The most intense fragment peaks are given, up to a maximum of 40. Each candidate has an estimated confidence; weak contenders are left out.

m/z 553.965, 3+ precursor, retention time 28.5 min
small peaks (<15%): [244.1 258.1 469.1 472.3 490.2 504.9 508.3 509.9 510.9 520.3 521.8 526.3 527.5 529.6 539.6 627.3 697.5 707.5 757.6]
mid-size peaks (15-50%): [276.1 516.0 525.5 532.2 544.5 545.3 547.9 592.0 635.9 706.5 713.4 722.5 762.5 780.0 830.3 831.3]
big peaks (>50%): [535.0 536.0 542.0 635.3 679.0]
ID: TN(+0.98)SSSSSPVVLKEVPK, strong
PTMs: deamidation on N2
Monoisotopic mass: 1658.8727 Da
Share of listed intensity explained: 42%
Bond coverage: 10 of 15
Marked peaks: 679.0 y13(2+), 635.3 y12(2+), 722.5 y14(2+), 780.0 y15(2+), 547.9 p-18(3+), 592.0 y11(2+), 276.1 a3, 713.4 y6, 757.6 b15(2+), 244.1 y2, 521.8 b11-18(2+), 472.3 y4, 504.9 y9(2+)

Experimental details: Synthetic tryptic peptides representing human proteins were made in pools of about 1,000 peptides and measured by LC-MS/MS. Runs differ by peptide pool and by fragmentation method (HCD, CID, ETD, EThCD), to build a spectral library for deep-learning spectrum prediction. Experimental condition: run type: standard; material: synthetic tryptic peptide pool. Instrument: Orbitrap Fusion ETD, CID. MS2 resolution: low (0.5 m/z tolerance). The peptides are synthetic standards.